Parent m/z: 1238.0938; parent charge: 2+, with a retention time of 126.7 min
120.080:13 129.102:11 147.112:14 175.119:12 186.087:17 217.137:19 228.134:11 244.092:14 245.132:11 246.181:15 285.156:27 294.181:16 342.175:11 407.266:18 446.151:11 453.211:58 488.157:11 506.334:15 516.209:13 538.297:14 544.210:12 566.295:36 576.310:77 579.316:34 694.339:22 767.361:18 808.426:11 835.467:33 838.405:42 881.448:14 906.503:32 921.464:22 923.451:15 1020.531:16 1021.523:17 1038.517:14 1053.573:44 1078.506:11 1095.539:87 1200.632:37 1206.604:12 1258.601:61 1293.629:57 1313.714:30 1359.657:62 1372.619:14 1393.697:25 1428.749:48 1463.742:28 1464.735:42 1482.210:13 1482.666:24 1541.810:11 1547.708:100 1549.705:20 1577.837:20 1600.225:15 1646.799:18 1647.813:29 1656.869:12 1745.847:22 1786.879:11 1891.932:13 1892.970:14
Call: IMSDNEEDIDIFFASNQVLFK
Certainty: very strong
Runners-up: none
Chemical formula: C111H167N25O37S
Calculated monoisotopic mass: 2474.1675 Da
Bonds covered: 12 of 20
Precursor neutral mass: 2474.173 Da
Order not shown by the fragments: I1-M2, S3-E7, D8-I9, S15-Q17
Peak assignments:
120.080 → F immonium
129.102 → y1-H2O
147.112 → y1
217.137 → a2
245.132 → b2
294.181 → y2
342.175 → NQV internal
407.266 → y3
446.151 → SDNE internal
453.211 → FFAS internal
506.334 → y4
544.210 → b5-NH3
835.467 → y7
906.503 → y8
1053.573 → y9
1200.632 → y10
1313.714 → y11
1428.749 → y12
1656.869 → y14
Looks chimeric with: QGVQGISDLIAVSGEVNLDFADVK (2+), giving b2 186.087, y2 246.181, b3 285.156, y5 579.316, y6 694.339, y8 921.464, y9 1020.531, y11 1206.604, y12 1293.629, y14 1463.742

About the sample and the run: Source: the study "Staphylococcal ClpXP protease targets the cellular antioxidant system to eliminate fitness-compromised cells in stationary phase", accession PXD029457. Organism of origin: Staphylococcus aureus. The peptides result from digestion with trypsin. Which instrument? Orbitrap Fusion Lumos.